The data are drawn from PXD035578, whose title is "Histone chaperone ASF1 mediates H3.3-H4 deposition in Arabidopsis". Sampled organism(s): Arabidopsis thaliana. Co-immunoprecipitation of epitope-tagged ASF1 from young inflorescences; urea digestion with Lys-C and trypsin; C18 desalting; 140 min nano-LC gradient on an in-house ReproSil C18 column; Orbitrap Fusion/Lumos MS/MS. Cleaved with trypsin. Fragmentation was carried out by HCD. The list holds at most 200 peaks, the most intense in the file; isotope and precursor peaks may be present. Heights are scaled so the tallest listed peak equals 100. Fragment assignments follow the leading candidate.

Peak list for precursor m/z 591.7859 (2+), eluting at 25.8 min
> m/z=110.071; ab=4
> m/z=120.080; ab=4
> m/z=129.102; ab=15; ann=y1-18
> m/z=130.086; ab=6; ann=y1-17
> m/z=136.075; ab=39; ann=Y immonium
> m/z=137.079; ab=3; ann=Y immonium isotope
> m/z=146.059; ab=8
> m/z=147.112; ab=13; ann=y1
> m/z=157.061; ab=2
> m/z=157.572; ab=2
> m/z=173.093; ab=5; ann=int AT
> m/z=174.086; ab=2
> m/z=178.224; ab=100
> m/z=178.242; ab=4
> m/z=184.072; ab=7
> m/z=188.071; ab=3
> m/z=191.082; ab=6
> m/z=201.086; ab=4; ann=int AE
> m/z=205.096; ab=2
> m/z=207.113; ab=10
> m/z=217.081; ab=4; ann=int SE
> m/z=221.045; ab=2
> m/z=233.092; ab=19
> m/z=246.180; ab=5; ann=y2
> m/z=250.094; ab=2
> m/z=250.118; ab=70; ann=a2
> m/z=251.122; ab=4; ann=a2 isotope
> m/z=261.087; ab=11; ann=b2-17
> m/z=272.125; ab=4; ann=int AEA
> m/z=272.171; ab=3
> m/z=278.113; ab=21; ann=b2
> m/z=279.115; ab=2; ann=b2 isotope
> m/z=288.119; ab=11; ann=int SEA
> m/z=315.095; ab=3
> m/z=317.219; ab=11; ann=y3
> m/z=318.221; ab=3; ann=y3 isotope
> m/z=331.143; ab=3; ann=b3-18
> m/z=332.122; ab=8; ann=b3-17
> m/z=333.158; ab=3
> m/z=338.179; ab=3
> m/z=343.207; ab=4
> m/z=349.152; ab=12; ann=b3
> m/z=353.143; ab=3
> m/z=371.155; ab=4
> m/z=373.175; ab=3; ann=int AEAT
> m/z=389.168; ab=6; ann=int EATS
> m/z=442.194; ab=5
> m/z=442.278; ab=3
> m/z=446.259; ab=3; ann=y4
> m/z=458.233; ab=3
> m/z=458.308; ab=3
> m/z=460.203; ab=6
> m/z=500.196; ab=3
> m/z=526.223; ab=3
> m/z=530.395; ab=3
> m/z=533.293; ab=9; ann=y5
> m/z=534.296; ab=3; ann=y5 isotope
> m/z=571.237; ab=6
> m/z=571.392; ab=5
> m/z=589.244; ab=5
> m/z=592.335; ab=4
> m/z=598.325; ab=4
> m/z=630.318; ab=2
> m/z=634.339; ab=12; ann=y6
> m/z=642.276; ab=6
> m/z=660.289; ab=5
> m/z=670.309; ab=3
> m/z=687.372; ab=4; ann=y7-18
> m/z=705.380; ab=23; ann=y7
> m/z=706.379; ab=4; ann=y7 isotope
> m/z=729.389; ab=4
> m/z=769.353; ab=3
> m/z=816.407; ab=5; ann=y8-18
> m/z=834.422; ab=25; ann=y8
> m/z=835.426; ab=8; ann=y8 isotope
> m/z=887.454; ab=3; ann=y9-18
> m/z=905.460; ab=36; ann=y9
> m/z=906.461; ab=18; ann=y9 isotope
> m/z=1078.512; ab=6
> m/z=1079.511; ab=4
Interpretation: NYAEATSEAVK
Reliability: confident, 99%
Mods: none
Share of listed intensity explained: 60%
Cleavages seen: 9 of 10
Precursor neutral mass: 1181.557 Da
Residues whose order the peaks leave open: N1-Y2